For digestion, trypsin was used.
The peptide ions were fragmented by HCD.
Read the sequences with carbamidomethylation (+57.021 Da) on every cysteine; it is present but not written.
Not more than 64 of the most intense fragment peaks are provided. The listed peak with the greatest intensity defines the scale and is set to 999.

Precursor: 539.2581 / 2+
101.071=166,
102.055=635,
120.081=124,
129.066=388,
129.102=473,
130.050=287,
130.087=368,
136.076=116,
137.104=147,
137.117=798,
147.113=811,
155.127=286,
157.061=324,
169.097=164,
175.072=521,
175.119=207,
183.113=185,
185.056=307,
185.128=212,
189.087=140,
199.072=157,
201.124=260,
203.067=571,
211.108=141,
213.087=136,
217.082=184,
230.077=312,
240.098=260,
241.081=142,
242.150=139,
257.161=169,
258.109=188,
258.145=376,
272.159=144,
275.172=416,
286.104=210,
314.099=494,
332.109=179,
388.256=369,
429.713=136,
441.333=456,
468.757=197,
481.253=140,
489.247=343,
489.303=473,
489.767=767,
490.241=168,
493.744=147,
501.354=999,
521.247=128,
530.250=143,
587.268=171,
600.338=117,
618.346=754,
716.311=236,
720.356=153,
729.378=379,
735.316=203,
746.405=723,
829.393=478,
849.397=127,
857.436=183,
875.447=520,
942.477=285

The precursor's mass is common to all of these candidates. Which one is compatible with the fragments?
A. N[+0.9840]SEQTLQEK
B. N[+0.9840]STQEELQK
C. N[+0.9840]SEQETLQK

Answer: C

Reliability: 99%
Assigned peaks: 101.071 imm(Q) | 102.055 imm(E) | 129.102 y1-H2O | 130.087 y1-NH3 | 147.113 y1 | 175.072 a2 | 185.056 b2-H2O | 203.067 b2 | 257.161 y2-H2O | 258.145 y2-NH3 | 275.172 y2 | 314.099 b3-H2O | 332.109 b3 | 388.256 y3 | 429.713 y7-NH3^2 | 489.303 y4 | 530.250 parent-H2O^2 | 600.338 y5-H2O | 618.346 y5 | 729.378 y6-NH3 | 746.405 y6 | 857.436 y7-H2O | 875.447 y7